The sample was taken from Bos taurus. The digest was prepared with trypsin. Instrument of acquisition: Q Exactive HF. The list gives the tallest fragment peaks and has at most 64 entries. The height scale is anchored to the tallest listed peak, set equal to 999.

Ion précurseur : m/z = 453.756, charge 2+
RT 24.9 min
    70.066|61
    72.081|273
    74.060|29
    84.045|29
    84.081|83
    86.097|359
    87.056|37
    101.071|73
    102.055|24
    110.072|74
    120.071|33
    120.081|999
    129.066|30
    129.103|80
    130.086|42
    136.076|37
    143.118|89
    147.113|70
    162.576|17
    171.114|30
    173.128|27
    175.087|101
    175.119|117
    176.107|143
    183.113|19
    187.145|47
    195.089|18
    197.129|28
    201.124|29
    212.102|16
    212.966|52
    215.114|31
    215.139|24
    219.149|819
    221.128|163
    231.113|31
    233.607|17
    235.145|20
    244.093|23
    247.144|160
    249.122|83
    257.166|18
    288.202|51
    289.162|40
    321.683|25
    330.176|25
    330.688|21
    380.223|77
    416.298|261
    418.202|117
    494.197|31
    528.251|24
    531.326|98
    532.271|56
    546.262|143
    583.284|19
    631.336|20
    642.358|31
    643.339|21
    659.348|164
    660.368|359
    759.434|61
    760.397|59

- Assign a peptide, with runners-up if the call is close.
  FVEDLRK
Estimated probability: 0.98

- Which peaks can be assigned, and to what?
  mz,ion
120.081,imm(F)
219.149,a2
86.097,imm(L/I)
660.368,y5
72.081,imm(V)
416.298,y3
247.144,b2
531.326,y4
84.081,imm(K-17)
129.103,y1-18
380.223,y6^2
147.113,y1
759.434,y6
760.397,b6
130.086,y1-17
642.358,y5-18
84.045,imm(E-18)
321.683,y5-18^2
102.055,imm(E)
643.339,y5-17
330.688,y5^2